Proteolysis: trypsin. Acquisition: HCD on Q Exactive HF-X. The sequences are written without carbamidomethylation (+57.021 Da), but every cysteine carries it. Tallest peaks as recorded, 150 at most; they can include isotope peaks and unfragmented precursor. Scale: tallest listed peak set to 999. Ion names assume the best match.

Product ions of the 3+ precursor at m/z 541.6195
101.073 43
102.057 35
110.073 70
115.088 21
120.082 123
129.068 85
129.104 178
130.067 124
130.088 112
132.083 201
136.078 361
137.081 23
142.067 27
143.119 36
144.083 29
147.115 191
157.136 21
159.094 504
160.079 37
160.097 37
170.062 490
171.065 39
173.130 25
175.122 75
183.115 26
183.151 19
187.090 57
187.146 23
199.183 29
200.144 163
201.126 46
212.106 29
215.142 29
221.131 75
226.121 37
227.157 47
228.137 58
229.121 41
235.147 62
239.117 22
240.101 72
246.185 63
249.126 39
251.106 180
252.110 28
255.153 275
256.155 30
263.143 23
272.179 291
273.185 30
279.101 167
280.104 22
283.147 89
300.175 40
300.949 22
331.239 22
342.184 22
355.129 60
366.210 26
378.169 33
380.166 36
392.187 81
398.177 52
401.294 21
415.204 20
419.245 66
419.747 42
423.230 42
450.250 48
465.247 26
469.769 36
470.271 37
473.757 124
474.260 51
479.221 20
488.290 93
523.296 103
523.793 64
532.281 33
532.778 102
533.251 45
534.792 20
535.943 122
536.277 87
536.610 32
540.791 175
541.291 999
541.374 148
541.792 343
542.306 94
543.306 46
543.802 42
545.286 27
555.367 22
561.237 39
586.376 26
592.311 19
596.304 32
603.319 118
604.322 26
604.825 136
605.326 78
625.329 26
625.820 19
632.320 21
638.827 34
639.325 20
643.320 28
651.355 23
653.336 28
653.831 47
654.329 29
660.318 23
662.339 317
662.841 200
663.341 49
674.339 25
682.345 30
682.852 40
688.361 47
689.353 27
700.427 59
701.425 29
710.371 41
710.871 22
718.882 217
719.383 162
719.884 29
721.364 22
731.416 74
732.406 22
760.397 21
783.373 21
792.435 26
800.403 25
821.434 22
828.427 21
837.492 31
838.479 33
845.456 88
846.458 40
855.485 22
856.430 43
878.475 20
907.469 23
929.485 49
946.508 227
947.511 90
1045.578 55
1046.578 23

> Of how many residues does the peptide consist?
13 residues.

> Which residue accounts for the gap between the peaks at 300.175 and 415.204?
Gap 115.029: aspartate (D), residue mass 115.027.

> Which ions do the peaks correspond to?
101.073 → imm Q
129.104 → y1-H2O
130.088 → y1-NH3
136.078 → imm Y
137.081 → imm Y 13C
147.115 → y1
159.094 → imm W
160.097 → imm W 13C
173.130 → VT-CO internal
183.115 → VT-H2O internal
200.144 → QV-CO internal
201.126 → VT internal
228.137 → QV internal
229.121 → LD internal
235.147 → YV-CO internal
246.185 → y2
251.106 → DY-CO internal
252.110 → DY-CO internal 13C
263.143 → YV internal
272.179 → a2
273.185 → a2 13C
279.101 → DY internal
280.104 → DY internal 13C
300.175 → b2
342.184 → NQV internal
366.210 → y6++
378.169 → DYV internal
392.187 → LDY internal
415.204 → b3
423.230 → y7++
465.247 → y8-NH3++
473.757 → y8++
474.260 → y8++ 13C
479.221 → DYVT internal
488.290 → y4
523.296 → y9++
523.793 → y9++ 13C
535.943 → p-NH3+++
536.277 → p-NH3+++ 13C
536.610 → p-NH3+++ 13C2
603.319 → y5
604.322 → y5 13C
604.825 → y10++
605.326 → y10++ 13C
653.336 → y11-H2O++
653.831 → y11-NH3++
654.329 → y11-NH3++ 13C
662.339 → y11++
662.841 → y11++ 13C
663.341 → y11++ 13C2
710.371 → y12-NH3++
710.871 → y12-NH3++ 13C
718.882 → y12++
719.383 → y12++ 13C
719.884 → y12++ 13C2
731.416 → y6
828.427 → y7-NH3
845.456 → y7
846.458 → y7 13C
929.485 → y8-NH3
946.508 → y8
947.511 → y8 13C
1045.578 → y9
1046.578 → y9 13C

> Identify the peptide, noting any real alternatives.
WLDYVTNKDNQVK 0.99

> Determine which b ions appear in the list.
b2 and b3.